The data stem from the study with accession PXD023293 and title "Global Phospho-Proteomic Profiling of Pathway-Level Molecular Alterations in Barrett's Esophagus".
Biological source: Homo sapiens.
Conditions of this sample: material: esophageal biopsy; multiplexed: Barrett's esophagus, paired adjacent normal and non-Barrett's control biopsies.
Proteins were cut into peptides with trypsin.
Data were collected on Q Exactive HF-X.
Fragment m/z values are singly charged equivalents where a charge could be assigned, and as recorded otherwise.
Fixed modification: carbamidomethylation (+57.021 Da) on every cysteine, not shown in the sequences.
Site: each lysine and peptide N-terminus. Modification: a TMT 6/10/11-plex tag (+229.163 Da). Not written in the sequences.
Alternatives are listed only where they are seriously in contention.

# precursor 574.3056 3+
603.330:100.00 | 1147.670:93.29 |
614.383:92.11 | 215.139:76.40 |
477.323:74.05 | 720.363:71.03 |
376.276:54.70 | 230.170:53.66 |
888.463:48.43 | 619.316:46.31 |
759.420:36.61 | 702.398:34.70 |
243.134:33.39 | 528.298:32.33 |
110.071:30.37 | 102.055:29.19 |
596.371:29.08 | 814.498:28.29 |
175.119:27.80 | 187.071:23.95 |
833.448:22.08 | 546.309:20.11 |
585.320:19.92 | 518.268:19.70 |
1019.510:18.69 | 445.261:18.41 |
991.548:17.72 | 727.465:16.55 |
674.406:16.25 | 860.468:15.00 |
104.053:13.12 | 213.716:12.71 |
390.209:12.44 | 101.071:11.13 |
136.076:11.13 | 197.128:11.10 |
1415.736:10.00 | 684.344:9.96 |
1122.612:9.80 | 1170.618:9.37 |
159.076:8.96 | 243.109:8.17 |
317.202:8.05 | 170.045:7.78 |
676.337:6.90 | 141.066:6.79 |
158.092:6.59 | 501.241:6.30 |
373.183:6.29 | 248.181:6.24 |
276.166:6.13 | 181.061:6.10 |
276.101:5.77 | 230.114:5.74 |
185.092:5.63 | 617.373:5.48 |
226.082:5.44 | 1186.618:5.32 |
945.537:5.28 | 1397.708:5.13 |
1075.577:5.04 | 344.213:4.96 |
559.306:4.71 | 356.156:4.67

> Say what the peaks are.
b4: 603.330
y6: 720.363
cleaved tag: 230.170
b7: 888.463
y5: 619.316
b6: 759.420
b5: 702.398
b3-H2O: 528.298
imm E: 102.055
y1: 175.119
y7: 833.448
b3: 546.309
b4-H2O: 585.320
y4: 518.268
y9: 1019.510
b2: 445.261
a5: 674.406
a7: 860.468
y3: 390.209
imm Q: 101.071
b1: 317.202
y1-NH3: 158.092
y4-NH3: 501.241
y3-NH3: 373.183
y2: 276.166
b10-NH3: 1186.618

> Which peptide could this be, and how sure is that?
SQTGVGELTTQNTR (99%)